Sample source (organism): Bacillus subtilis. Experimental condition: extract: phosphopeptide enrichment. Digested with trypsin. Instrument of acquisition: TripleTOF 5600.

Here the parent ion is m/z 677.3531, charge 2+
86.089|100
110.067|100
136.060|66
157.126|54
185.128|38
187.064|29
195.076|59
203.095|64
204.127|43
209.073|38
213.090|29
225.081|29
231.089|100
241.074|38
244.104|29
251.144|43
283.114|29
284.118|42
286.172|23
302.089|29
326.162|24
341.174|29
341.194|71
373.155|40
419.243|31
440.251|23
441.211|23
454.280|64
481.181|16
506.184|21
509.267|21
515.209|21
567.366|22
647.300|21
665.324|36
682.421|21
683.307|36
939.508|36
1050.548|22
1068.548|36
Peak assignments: 341.19 -> y3, 454.28 -> y4, 567.37 -> y5, 939.51 -> y9, 1068.55 -> y10, 185.13 -> b2, 286.17 -> b3, 1050.55 -> y10-H2O
Leading candidate: LATEAADDILHGK, confident, 99%
Theoretical neutral mass: 1352.6936 Da
Intensity explained: 20%
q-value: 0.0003
Source protein: Ribose import binding protein RbsB (rbsB, P36949)
Residues: 277-289
Order taken from the database: L1-A2, A5-D8, H11-K13